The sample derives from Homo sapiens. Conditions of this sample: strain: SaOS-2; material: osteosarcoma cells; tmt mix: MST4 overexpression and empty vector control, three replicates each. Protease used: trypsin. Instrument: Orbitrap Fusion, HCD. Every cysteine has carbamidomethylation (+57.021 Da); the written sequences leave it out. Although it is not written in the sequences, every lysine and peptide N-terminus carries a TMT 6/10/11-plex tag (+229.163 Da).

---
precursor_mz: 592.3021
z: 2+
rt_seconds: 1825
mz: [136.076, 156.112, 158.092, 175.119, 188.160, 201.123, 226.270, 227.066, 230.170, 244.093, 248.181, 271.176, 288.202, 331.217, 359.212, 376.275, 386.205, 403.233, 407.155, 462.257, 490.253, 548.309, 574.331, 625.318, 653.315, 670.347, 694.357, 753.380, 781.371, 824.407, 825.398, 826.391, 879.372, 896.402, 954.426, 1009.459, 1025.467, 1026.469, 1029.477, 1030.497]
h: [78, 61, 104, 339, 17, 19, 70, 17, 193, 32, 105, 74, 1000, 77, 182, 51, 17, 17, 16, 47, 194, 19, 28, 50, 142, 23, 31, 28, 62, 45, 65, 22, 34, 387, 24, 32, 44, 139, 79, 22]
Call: EMYQDLR, 0.99
Chemical formula: C48[13C]4H83N12[15N]O16S | Share of listed intensity explained: 79% | Bond coverage: 6 of 6 | Protein match: Germinal-center associated nuclear protein (MCM3AP, O60318) | Position in protein: 788-794
Ions assigned: immonium Y (136.076) | y1-NH3 (158.092) | y1 (175.119) | intact tag (230.170) | internal QD (244.093) | y2-NH3 (271.176) | y2 (288.202) | a1 (331.217) | b1 (359.212) | y3-NH3 (386.205) | y3 (403.233) | internal YQD (407.155) | a2 (462.257) | b2 (490.253) | a3 (625.318) | b3 (653.315) | y5 (694.357) | a4 (753.380) | b4 (781.371) | y6 (825.398) | b5-NH3 (879.372) | b5 (896.402)